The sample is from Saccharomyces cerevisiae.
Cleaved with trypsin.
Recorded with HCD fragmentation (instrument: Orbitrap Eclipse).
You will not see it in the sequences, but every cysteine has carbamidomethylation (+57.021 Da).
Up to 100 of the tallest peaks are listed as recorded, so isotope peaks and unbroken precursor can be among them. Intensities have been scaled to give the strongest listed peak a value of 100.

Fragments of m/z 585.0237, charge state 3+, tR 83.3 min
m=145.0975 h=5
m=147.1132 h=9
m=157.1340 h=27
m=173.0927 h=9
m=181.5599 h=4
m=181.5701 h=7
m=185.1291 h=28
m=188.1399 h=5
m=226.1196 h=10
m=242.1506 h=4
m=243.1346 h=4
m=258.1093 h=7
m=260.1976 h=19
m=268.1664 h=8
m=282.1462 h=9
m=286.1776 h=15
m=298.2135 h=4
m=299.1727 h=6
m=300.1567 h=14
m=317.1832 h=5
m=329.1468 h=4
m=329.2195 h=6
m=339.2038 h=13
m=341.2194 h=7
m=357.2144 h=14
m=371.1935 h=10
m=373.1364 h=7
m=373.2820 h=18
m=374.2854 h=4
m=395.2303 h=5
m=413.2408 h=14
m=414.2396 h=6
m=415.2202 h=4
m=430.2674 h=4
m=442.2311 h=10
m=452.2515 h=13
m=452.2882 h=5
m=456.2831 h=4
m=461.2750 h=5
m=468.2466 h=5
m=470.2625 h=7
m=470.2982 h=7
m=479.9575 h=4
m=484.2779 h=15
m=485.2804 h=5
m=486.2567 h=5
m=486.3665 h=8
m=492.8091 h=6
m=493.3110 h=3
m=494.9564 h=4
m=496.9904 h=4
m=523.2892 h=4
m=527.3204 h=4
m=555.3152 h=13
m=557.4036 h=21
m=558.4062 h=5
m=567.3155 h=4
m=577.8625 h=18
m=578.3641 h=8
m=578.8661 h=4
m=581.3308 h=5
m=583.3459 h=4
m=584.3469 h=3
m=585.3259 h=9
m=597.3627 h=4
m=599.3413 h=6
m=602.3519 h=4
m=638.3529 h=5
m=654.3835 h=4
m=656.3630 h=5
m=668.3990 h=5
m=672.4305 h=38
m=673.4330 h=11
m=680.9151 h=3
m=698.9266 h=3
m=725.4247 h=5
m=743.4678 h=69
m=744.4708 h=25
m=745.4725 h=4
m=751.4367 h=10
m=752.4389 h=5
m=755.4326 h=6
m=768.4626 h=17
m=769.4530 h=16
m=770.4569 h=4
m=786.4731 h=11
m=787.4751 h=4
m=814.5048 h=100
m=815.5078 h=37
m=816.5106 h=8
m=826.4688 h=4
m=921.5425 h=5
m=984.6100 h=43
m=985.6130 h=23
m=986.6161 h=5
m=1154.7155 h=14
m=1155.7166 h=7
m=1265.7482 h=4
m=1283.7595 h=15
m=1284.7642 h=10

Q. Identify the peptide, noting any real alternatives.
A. IATAIEK(ac)K(ac)AADALLLK
Match confidence: 90%

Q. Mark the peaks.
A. 814.5048 is y8; 743.4678 is y7; 984.6100 is y9; 672.4305 is y6; 815.5078 is y8 isotope; 185.1291 is b2; 157.1340 is a2; 744.4708 is y7 isotope; 985.6130 is y9 isotope; 557.4036 is y5; 260.1976 is y2; 373.2820 is y3; 577.8625 is y10^2+; 769.4530 is b7; 286.1776 is b3; 484.2779 is int(AIEK(ac)); 1283.7595 is y11; 357.2144 is b4; 1154.7155 is y10; 300.1567 is int(EK(ac)); 413.2408 is int(IEK(ac)); 452.2515 is int(EK(ac)K(ac)-H2O); 339.2038 is b4-H2O; 673.4330 is y6 isotope; 371.1935 is int(ADAL); 751.4367 is b7-H2O; 1284.7642 is y11 isotope; 173.0927 is int(AT); 147.1132 is y1; 282.1462 is int(EK(ac)-H2O); 578.3641 is y10^2+ isotope; 486.3665 is y4; 816.5106 is y8 2nd isotope; 268.1664 is b3-H2O; 341.2194 is int(K(ac)K(ac)); 1155.7166 is y10 isotope; 258.1093 is int(AAD); 470.2982 is b5; 470.2625 is int(EK(ac)K(ac)); 599.3413 is b6; 492.8091 is y9^2+; 329.2195 is a4; 452.2882 is b5-H2O; 558.4062 is y5 isotope; 986.6161 is y9 2nd isotope; 461.2750 is b8-H2O^2+; 752.4389 is b7-H2O isotope; 145.0975 is int(AT-CO); 395.2303 is int(IEK(ac)-H2O); 581.3308 is b6-H2O; 921.5425 is b8-H2O; 485.2804 is int(AIEK(ac)) isotope; 242.1506 is int(K(ac)A); 374.2854 is y3 isotope; 243.1346 is int(IE); 329.1468 is int(AADA); 415.2202 is int(TAIE); 745.4725 is y7 2nd isotope; 1265.7482 is y11-H2O; 770.4569 is b7 isotope; 578.8661 is y10^2+ 2nd isotope; 298.2135 is int(ALL); 583.3459 is int(IEK(ac)K(ac)); 698.9266 is y12^2+; 493.3110 is y9^2+ isotope